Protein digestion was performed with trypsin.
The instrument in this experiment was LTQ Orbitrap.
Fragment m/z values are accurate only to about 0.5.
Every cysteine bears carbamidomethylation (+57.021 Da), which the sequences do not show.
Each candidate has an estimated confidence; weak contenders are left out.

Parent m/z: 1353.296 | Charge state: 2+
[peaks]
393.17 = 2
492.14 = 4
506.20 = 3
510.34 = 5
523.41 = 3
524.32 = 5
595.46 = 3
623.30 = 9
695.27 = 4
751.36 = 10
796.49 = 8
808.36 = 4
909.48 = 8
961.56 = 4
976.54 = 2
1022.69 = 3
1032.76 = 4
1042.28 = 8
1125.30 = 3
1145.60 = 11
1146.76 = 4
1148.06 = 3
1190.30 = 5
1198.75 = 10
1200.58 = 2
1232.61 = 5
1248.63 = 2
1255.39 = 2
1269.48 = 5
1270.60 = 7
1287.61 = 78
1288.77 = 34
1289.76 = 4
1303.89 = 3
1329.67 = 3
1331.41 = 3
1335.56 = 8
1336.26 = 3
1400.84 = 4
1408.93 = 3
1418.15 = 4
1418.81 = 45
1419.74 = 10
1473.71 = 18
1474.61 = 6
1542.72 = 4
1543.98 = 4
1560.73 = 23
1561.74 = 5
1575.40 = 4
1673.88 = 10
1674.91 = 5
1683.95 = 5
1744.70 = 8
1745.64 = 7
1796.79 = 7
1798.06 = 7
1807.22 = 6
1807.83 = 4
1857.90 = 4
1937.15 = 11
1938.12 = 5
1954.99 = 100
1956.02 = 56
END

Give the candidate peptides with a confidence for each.
VPITVIKPIALSGEPPALTLSNLSFK
Confidence: 99%
Runners-up: none found

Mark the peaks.
y19 1954.99, y12 1287.61, y19 isotope 1956.02, b14 1418.81, y12 isotope 1288.77, y15 1560.73, y14 1473.71, b11 1145.60, b7 751.36, y16 1673.88, y23++ 1198.75, b14 isotope 1419.74, b6 623.30, y20++ 1042.28, y8 909.48, y17 1744.70, y17 isotope 1745.64, y12-NH3 1270.60, y14 isotope 1474.61, b5 510.34, b12 1232.61, y16 isotope 1674.91, b17 1683.95, y15 isotope 1561.74, y6 695.27, y18 1857.90, b5-H2O 492.14, b11 isotope 1146.76, y15-H2O 1542.72, b9 961.56, y7 808.36, b14-H2O 1400.84, b13 1289.76, y9 1022.69, a6 595.46, y22++ 1148.06, y25++ 1303.89, y24++ 1255.39, b4-H2O 393.17

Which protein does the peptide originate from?
Tripeptidyl-peptidase 2 (TPP2, Q6ESI7), residues 729 to 754; the same sequence is also encoded elsewhere (other genes: 2).